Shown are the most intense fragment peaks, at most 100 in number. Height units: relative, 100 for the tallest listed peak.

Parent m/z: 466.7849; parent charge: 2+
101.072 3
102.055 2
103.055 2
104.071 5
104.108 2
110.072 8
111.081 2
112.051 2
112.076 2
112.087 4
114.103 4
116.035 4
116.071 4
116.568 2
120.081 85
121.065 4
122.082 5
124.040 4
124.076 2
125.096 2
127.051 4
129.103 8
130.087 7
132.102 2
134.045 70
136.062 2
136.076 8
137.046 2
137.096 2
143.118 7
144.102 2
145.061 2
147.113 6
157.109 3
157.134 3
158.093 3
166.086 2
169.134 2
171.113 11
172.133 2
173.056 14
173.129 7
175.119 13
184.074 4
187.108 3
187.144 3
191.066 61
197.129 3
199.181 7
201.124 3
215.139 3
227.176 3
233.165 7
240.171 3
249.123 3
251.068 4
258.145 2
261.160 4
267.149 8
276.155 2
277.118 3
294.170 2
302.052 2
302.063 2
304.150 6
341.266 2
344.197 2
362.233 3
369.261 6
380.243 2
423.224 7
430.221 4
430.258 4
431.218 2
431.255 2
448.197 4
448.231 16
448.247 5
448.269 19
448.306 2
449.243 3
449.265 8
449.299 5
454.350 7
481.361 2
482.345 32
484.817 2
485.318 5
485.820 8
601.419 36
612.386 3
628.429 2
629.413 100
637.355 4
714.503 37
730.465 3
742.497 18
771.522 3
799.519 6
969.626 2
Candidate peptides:
1) RVILFIGD, probability 95%
Modifications: none
Elemental formula: C44H73N11O11
Mass error: +6.6 ppm
Backbone bonds with an ion: 5 of 7
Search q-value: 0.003
Neutral mass: 931.555 Da
Specificity: one end was not made by the enzyme
Order taken from the database: R1-I3
Annotation:
- 112.087: immonium R-NH3
- 116.035: y1-H2O+
- 120.081: immonium F
- 134.045: y1+
- 143.118: int. IG-CO
- 171.113: int. IG
- 173.056: y2-H2O+
- 191.066: y2+
- 199.181: int. IL-CO
- 227.176: int. IL
- 233.165: b4-NH3++
- 261.160: int. LF
- 304.150: y3+
- 341.266: a3+
- 369.261: b3+
- 454.350: a4+
- 482.345: b4+
- 601.419: a5+
- 612.386: b5-NH3+
- 629.413: b5+
- 714.503: a6+
- 742.497: b6+
- 771.522: a7+
- 799.519: b7+

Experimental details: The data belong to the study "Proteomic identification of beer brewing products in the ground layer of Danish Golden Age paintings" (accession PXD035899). Palaeoproteomic analysis of the ground layer of canvas paintings from the Danish Golden Age, to identify the protein-based materials used. Samples from ten paintings were digested and measured by LC-MS/MS alongside laboratory blanks, and the data were also processed with a metabolomics workflow. Experimental condition: material: painting ground layer (canvas). Cleaved with trypsin. For these measurements the instrument was Q Exactive HF and fragmentation was done by HCD.